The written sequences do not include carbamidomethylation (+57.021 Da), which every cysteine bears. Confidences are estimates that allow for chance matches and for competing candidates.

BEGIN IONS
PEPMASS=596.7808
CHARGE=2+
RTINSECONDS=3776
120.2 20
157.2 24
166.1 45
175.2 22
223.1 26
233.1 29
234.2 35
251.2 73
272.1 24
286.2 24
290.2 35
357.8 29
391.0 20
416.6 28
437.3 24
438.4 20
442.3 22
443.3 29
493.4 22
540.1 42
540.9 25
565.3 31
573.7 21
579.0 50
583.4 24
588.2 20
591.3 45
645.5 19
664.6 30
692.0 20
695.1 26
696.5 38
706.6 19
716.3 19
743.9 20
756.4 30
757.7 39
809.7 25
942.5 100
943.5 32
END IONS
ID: IHWFFGDDR (0.99)
Mods: none
Precursor mass error: +0.8 ppm
Share of listed intensity explained: 36%
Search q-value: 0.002
Species: Methylorubrum extorquens
Neutral mass: 1191.547 Da
Residues whose order the peaks leave open: I1-H2, F4-D7
What each peak is: y1 at 175.2 | y2 at 290.2 | y6 at 756.4 | y7 at 942.5 | b2 at 251.2 | b3 at 437.3 | y1-H2O at 157.2 | y2-H2O at 272.1 | b2-H2O at 233.1 | a2 at 223.1 | Imm-F at 120.2 | y7 isotope at 943.5

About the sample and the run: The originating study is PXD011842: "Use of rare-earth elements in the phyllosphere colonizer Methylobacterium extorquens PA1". Organism: Methylorubrum extorquens PA1. Sample details: strain: PA1; material: bacterial cells; setting: in planta (Arabidopsis thaliana phyllosphere). Proteolysis was carried out with trypsin. Precursors were fragmented using HCD; instrument: Orbitrap Fusion. Fragment m/z values are accurate only to about 0.5.